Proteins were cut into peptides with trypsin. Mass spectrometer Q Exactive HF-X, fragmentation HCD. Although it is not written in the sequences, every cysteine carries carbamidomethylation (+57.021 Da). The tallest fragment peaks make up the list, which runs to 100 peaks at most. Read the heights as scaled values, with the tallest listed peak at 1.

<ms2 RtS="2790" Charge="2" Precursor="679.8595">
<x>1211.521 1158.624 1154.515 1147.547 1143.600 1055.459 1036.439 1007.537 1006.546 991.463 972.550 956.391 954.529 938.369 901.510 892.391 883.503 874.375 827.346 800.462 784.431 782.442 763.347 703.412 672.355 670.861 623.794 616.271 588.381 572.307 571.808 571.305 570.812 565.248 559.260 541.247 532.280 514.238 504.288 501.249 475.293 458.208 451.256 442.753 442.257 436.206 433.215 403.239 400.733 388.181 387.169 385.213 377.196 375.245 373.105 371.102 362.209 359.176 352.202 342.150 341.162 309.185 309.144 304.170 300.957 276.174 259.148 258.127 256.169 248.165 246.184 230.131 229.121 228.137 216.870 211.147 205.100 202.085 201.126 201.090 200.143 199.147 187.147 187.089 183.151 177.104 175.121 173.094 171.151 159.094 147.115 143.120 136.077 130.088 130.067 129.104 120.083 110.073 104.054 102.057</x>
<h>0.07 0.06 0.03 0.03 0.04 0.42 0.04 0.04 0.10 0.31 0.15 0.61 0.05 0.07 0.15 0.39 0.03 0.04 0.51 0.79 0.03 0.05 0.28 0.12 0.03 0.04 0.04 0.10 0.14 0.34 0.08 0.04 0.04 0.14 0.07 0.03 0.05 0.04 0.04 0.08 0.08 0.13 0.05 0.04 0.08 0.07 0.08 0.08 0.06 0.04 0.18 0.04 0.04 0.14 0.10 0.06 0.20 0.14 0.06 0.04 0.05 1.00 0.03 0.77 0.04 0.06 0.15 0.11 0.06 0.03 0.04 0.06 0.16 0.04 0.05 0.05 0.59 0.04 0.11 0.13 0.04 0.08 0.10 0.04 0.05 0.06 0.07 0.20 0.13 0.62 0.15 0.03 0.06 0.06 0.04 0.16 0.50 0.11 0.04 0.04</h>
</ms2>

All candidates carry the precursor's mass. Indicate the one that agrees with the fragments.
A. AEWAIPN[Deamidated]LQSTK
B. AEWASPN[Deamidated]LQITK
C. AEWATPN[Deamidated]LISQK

AEWATPN[Deamidated]LISQK, labeled C.

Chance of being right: 0.99
Assignments: y1 at 147.115, y3 at 362.209, y4 at 475.293, y5 at 588.381, y6 at 703.412, y6++ at 352.202, y7 at 800.462, y7++ at 400.733, y8 at 901.510, y8++ at 451.256, y9 at 972.550, y10 at 1158.624, b2 at 201.090, b3 at 387.169, b4 at 458.208, b5 at 559.260, y1-H2O at 129.104, y1-NH3 at 130.088, y7-H2O at 782.442, y8-H2O at 883.503, y8-H2O++ at 442.257, y8-NH3++ at 442.753, y9-H2O at 954.529, y10-H2O++ at 570.812, y10-NH3++ at 571.305, b5-H2O at 541.247, a2 at 173.094, a3 at 359.176, precursor-H2O++ at 670.861, immonium E at 102.057, immonium W at 159.094